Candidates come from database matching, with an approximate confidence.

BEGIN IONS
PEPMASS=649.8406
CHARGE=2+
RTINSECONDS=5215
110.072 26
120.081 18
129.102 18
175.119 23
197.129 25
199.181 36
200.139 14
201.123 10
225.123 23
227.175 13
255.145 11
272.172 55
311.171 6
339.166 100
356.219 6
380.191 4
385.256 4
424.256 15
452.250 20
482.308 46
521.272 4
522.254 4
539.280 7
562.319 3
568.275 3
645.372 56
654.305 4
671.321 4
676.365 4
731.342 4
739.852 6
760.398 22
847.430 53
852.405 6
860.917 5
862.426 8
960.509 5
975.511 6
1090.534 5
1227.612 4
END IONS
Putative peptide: (-17.03)-QINLSDYPIPR - 99%
Molecular formula: C59H91N15O18
Precursor mass error: -0.0 ppm
Explained intensity: 72%
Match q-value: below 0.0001
Source protein: Transcription factor 20 (Tcf20, Q9EPQ8)
Position in protein: 862-872
Order not fixed by the main ion series: Q1-I2
Peak assignments:
y1 175.119
a2 197.129
int LS 201.123
b2 225.123
y2-NH3 255.145
y2 272.172
a3 311.171
b3 339.166
y3 385.256
a4 424.256
b4 452.250
y4 482.308
b5-H2O 521.272
b5-NH3 522.254
b5 539.280
y5 645.372
b6 654.305
y6 760.398
y7 847.430
y8 960.509

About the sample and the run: The origin of the sample is Mus musculus. Sample conditions: material: nuclear extract; extract: GFP-trap immunoprecipitate. Digestion was done with trypsin. For these measurements the instrument was Q Exactive HF-X and fragmentation was done by HCD.